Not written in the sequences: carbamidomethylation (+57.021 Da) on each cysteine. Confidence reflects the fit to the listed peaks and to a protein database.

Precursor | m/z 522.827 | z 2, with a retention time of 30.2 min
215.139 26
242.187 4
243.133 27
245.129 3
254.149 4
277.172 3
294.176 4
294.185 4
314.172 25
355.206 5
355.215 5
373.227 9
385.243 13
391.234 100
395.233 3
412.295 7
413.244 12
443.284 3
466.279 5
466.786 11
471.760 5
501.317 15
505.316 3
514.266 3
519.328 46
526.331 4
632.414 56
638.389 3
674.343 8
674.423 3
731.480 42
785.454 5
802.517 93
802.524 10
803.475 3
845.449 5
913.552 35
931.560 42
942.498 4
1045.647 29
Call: IEAVIKPFK
Probability: 99%
Not ruled out: none found
PTMs: none
Backbone bonds with an ion: 7 of 8
Species: Caulobacter vibrioides
Neutral mass: 1043.639 Da
Order taken from the database: F8-K9
Fragment annotation:
215.139 26 a2
242.187 4 IK internal
243.133 27 b2
245.129 3 PF internal
254.149 4 unknown
277.172 3 unknown
294.176 4 unknown
294.185 4 y2
314.172 25 b3
355.206 5 unknown
355.215 5 unknown
373.227 9 unknown
385.243 13 a4
391.234 100 y3
395.233 3 b4-H2O
412.295 7 AVIK internal
413.244 12 b4
443.284 3 unknown
466.279 5 y8++
466.786 11 unknown
471.760 5 unknown
501.317 15 y4-H2O
505.316 3 unknown
514.266 3 unknown
519.328 46 y4
526.331 4 unknown
632.414 56 y5
638.389 3 unknown
674.343 8 unknown
674.423 3 unknown
731.480 42 y6
785.454 5 unknown
802.517 93 y7
802.524 10 unknown
803.475 3 unknown
845.449 5 unknown
913.552 35 y8-H2O
931.560 42 y8
942.498 4 unknown
1045.647 29 unknown

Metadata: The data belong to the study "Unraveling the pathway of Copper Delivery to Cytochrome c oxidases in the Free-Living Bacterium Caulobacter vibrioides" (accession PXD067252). Organism of origin: Caulobacter vibrioides NA1000. Conditions of this sample: strain: NA1000; material: whole cells. Digestion: trypsin. Recorded on timsTOF Pro.